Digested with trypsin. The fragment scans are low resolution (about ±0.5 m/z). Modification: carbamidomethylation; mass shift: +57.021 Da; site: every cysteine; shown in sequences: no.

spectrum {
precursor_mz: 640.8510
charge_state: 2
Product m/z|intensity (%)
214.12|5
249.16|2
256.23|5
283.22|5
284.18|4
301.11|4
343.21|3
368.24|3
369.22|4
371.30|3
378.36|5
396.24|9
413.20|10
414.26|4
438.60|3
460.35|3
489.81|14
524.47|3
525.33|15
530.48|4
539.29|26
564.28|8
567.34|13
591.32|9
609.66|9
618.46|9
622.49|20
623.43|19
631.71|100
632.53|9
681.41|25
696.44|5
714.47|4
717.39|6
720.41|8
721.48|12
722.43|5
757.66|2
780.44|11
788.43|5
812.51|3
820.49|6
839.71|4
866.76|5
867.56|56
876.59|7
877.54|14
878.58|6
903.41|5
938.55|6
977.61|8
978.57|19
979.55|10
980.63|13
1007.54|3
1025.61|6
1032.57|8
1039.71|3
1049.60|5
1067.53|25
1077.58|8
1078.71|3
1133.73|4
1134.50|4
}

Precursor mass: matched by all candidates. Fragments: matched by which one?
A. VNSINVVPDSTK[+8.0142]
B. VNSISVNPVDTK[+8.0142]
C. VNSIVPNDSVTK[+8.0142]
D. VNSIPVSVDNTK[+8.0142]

B, i.e. VNSISVNPVDTK[+8.0142]. Ion types: b and y; matched: 11 for A, 14 for B, 10 for C and 9 for D.

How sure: secure
Annotated peaks: 256.23 (y2), 371.30 (y3), 567.34 (y5), 681.41 (y6), 780.44 (y7), 867.56 (y8), 980.63 (y9), 1067.53 (y10), 591.32 (y11^2+), 214.12 (b2), 301.11 (b3), 414.26 (b4), 714.47 (b7), 1025.61 (b10), 1049.60 (y10-H2O), 525.33 (y10-H2O^2+), 283.22 (b3-H2O), 396.24 (b4-H2O), 696.44 (b7-H2O), 1007.54 (b10-H2O), 631.71 (precursor-H2O^2+)